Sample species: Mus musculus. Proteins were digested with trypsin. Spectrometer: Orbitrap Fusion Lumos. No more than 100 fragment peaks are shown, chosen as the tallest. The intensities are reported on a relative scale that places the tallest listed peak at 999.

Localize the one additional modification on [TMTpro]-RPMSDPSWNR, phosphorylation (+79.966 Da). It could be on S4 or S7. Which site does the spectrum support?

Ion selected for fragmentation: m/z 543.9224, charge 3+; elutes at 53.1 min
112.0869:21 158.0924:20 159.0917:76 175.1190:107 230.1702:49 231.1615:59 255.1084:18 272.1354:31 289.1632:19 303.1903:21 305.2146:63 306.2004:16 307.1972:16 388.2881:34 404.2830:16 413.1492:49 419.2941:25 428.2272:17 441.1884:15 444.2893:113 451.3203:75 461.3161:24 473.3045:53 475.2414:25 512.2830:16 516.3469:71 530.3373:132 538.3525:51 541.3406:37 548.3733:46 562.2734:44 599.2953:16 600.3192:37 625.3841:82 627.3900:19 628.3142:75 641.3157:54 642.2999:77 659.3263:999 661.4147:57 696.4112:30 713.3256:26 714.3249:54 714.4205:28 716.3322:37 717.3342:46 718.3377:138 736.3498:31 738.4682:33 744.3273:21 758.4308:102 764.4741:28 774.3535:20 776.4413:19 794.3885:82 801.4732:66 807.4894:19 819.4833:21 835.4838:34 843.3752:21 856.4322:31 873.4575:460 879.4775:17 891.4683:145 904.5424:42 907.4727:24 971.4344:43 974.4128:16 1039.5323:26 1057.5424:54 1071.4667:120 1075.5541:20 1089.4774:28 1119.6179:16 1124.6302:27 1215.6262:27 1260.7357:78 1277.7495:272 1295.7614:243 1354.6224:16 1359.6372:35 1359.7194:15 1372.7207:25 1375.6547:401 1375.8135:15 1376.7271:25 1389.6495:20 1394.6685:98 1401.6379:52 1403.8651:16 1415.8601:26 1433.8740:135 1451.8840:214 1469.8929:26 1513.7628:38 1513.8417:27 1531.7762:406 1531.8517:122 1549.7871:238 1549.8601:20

The signal assigned to y4+ at 562.2734, y5+ at 659.3263 and b5+ at 971.4344 is compatible with S4 and not with S7. The site turns out to be S4: [TMTpro]-RPMS[Phospho]DPSWNR.

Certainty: 99%
What each peak is: 112.0869 = imm(R-NH3), 158.0924 = y1-NH3+, 159.0917 = imm(W), 175.1190 = y1+, 231.1615 = b1++, 272.1354 = y2-NH3+, 289.1632 = y2+, 305.2146 = cleaved tag, 461.3161 = b1+, 475.2414 = y3+, 541.3406 = b2-NH3+, 562.2734 = y4+, 641.3157 = y5-H2O+, 642.2999 = y5-NH3+, 659.3263 = y5+, 661.4147 = a3+, 758.4308 = b4-H3PO4+, 774.3535 = y6+, 843.3752 = y7-H3PO4+, 873.4575 = b5-H3PO4+, 971.4344 = b5+, 974.4128 = y8-H3PO4+, 1057.5424 = b7-H3PO4+, 1071.4667 = y9-H3PO4+